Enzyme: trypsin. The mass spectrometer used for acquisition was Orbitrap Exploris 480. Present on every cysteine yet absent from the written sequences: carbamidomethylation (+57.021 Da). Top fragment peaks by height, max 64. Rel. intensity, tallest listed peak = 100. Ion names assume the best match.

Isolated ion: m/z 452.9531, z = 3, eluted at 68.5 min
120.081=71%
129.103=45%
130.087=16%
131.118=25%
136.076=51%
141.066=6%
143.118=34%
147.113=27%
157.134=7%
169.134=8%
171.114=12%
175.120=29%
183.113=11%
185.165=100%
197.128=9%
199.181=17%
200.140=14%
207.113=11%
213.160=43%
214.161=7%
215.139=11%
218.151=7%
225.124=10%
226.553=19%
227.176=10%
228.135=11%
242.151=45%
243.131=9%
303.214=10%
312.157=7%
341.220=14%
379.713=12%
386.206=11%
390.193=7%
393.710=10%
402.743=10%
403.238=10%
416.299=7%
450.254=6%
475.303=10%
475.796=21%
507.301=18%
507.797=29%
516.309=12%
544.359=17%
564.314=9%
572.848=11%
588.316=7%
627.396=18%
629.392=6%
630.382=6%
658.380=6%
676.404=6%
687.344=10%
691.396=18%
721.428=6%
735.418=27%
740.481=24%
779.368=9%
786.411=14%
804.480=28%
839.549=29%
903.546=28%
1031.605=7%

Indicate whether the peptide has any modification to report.
Yes, the peptide carries oxidation on M7.

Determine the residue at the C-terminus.
Arginine, written R.

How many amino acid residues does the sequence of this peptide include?
It contains 11 residues.

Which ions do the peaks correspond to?
175.120 y1+ | 185.165 a2+ | 200.140 y3-NH3++ | 213.160 b2+ | 214.161 b2+ isotope | 303.214 y2+ | 341.220 int LQV | 402.743 y6++ | 416.299 y3+ | 507.797 y8-NH3++ | 516.309 y8++ | 544.359 y4+ | 572.848 y9++ | 627.396 y5-CH4SO+ | 629.392 y10++ | 691.396 y5+ | 740.481 y6-CH4SO+ | 804.480 y6+ | 839.549 y7-CH4SO+ | 903.546 y7+ | 1031.605 y8+

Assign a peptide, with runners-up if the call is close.
VLLQVLM(+15.99)QLKR
Estimated probability: 99%

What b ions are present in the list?
b2.

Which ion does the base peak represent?
It is a2+ at m/z 185.165: the first 2 residues (VL), charge 1+, minus CO.

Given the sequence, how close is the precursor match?
Taking 452.9514 as the calculated m/z, the error equals +3.8 ppm.

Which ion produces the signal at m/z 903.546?
The peak at m/z 903.546 is y7+: the last 7 residues (VLMQLKR), charge 1+.